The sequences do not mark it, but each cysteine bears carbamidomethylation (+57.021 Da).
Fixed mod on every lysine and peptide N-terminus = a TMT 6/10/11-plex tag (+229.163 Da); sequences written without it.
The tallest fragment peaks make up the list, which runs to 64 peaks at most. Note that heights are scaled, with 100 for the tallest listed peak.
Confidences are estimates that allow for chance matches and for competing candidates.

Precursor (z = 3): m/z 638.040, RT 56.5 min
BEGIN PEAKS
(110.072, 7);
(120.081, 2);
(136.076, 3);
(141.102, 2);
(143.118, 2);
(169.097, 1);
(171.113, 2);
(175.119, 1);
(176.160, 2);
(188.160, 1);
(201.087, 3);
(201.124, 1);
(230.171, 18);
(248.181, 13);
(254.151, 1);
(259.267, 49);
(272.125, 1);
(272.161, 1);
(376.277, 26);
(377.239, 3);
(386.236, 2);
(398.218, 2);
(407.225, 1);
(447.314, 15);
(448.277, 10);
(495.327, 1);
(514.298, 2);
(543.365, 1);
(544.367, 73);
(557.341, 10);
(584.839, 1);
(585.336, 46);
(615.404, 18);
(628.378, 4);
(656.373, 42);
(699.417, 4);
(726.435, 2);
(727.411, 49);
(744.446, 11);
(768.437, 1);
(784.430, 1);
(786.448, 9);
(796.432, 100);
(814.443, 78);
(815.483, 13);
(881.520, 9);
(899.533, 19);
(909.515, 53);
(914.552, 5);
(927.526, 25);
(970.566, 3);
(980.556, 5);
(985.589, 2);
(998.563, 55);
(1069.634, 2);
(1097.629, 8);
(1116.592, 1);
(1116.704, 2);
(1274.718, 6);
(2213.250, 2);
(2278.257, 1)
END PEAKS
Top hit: FAHAASLAVAEAPAK
Assignment confidence: firm
Modifications: only the fixed ones; Formula: C82[13C]8H144N20[15N]2O23; Explained intensity: 88%; Bond coverage: 14 of 14; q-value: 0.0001; Organism: Bacillus subtilis; Neutral mass: 1911.098 Da; Residues whose order the peaks leave open: none
Assigned peaks:
BEGIN PEAKS
(110.072, 7) "imm(H)";
(120.081, 2) "imm(F)";
(136.076, 3) "unassigned";
(141.102, 2) "int. AP-CO";
(143.118, 2) "int. AV-CO";
(169.097, 1) "int. AP";
(171.113, 2) "int. AV";
(175.119, 1) "unassigned";
(176.160, 2) "unassigned";
(188.160, 1) "unassigned";
(201.087, 3) "int. AE";
(201.124, 1) "int. SL";
(230.171, 18) "tag ion";
(248.181, 13) "unassigned";
(254.151, 1) "int. ASL-H2O";
(259.267, 49) "unassigned";
(272.125, 1) "int. AEA";
(272.161, 1) "int. ASL";
(376.277, 26) "y1";
(377.239, 3) "b1";
(386.236, 2) "unassigned";
(398.218, 2) "unassigned";
(407.225, 1) "unassigned";
(447.314, 15) "y2";
(448.277, 10) "b2";
(495.327, 1) "unassigned";
(514.298, 2) "unassigned";
(543.365, 1) "unassigned";
(544.367, 73) "y3";
(557.341, 10) "a3";
(584.839, 1) "b10 2+";
(585.336, 46) "b3";
(615.404, 18) "y4";
(628.378, 4) "a4";
(656.373, 42) "b4";
(699.417, 4) "a5";
(726.435, 2) "y5-H2O";
(727.411, 49) "b5";
(744.446, 11) "y5";
(768.437, 1) "y14 2+";
(784.430, 1) "unassigned";
(786.448, 9) "a6";
(796.432, 100) "b6-H2O";
(814.443, 78) "b6";
(815.483, 13) "y6";
(881.520, 9) "unassigned";
(899.533, 19) "a7";
(909.515, 53) "b7-H2O";
(914.552, 5) "y7";
(927.526, 25) "b7";
(970.566, 3) "a8";
(980.556, 5) "b8-H2O";
(985.589, 2) "y8";
(998.563, 55) "b8";
(1069.634, 2) "a9";
(1097.629, 8) "b9";
(1116.592, 1) "unassigned";
(1116.704, 2) "unassigned";
(1274.718, 6) "unassigned";
(2213.250, 2) "unassigned";
(2278.257, 1) "unassigned"
END PEAKS

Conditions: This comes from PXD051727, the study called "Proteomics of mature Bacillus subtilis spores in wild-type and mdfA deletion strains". This one is from Bacillus subtilis PY79. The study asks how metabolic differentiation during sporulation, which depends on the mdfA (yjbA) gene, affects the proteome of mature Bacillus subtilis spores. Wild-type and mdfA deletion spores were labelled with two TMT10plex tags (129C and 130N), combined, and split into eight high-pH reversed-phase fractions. The sample: strain: PY79; material: mature spores; extract: high pH reversed-phase peptide fraction; fraction: 6. Cleaved with trypsin. Instrument for these spectra: Orbitrap Fusion.